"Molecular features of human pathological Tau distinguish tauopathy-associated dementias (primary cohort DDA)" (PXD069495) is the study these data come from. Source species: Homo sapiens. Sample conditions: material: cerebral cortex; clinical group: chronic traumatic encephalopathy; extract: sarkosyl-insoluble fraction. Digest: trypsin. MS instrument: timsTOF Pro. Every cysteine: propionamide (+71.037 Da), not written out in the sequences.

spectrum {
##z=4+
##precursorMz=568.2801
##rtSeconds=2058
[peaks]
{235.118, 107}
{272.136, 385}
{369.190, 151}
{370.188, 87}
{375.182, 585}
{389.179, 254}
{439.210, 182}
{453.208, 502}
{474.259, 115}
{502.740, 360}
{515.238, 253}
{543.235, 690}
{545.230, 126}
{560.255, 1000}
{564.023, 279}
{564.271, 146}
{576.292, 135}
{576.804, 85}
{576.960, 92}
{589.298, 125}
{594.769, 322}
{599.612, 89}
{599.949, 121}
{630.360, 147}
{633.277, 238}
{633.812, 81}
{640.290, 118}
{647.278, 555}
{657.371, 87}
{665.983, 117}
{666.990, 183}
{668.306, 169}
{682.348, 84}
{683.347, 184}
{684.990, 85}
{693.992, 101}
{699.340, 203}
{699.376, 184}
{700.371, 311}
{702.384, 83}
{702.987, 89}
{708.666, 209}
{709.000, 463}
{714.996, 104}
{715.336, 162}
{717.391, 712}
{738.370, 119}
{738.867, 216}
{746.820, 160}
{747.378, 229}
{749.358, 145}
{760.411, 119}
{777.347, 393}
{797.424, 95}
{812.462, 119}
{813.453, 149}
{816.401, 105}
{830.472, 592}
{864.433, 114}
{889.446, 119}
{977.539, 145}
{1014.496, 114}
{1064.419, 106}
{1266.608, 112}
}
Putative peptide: RDPCPHQVDCFLSRPTEK
Estimated confidence: 99%
Theoretical neutral mass: 2269.0732 Da; Error: +8.0 ppm; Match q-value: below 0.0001; From protein: Gap junction alpha-1 protein (GJA1, P17302); Position in protein: 189-206; Order not shown by the fragments: R1-D2, P15-E17
Peaks accounted for:
  235.118 int PH
  272.136 b2
  369.190 b3
  389.179 b6²⁺
  453.208 b7²⁺
  474.259 y4
  502.740 b8²⁺
  515.238 a4
  543.235 b4
  560.255 b9²⁺
  564.023 precursor-NH3⁴⁺
  564.271 precursor-NH3⁴⁺+i
  576.292 y9²⁺
  599.612 b14³⁺
  599.949 b14³⁺+i
  630.360 y5
  633.812 y10²⁺
  640.290 b5
  647.278 b10²⁺
  666.990 y16³⁺
  683.347 y11²⁺
  699.376 y6-H2O
  700.371 y6-NH3
  708.666 b17³⁺
  709.000 b17³⁺+i
  717.391 y6
  738.370 y12-H2O²⁺
  738.867 y12-NH3²⁺
  747.378 y12²⁺
  749.358 a6
  777.347 b6
  812.462 y7-H2O
  813.453 y7-NH3
  830.472 y7
  864.433 y14²⁺
  977.539 y8
  1266.608 y10